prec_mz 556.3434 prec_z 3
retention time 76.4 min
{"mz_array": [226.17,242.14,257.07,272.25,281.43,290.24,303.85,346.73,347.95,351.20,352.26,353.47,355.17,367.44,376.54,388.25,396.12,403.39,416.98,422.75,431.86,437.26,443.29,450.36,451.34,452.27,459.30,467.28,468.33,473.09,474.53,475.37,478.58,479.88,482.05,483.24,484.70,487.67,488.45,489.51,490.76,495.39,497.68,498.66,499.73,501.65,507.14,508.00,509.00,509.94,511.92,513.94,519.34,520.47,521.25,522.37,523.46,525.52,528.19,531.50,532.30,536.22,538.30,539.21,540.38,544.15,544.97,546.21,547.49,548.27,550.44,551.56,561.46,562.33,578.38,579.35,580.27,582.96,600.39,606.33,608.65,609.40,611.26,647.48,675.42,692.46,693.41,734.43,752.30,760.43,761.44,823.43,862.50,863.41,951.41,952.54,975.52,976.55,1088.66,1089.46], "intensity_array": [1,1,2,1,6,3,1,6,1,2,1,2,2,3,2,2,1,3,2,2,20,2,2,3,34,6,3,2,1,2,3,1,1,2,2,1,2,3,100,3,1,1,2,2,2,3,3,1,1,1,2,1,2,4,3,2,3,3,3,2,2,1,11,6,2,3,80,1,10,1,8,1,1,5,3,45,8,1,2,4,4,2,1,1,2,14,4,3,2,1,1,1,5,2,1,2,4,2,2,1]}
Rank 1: [TMTpro]-AMVQQLLQK[TMTpro] (0.99)
Precursor mass error: -0.8 ppm; Share of listed intensity explained: 67%; Backbone bonds with an ion: 6 of 8; Protein: Probable ATP-dependent RNA helicase DDX10 (DDX10, Q13206); Position in protein: 425-433; Taxon: Homo sapiens; Precursor neutral mass: 1666.008 Da
Annotated peaks:
mz,ion
451.34,y1
579.35,y2
290.24,y2^2
692.46,y3
346.73,y3^2
403.39,y4^2
467.28,y5^2
606.33,b3
734.43,b4
862.50,b5
431.86,b5^2
975.52,b6
488.45,b6^2
544.97,b7^2
562.33,y2-NH3
675.42,y3-NH3
578.38,a3
452.27,y1 13C
580.27,y2 13C
693.41,y3 13C
863.41,b5 13C
976.55,b6 13C

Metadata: The sample is from Homo sapiens. Sample conditions: strain: neuroblastoma cell line expressing inducible ALK-BirA*; material: cells; extract: streptavidin pull-down of biotinylated proteins. Digestion: trypsin. Instrument used: Orbitrap Fusion Lumos. Fragmentation used: CID. The fragment scans are low resolution (about ±0.5 m/z).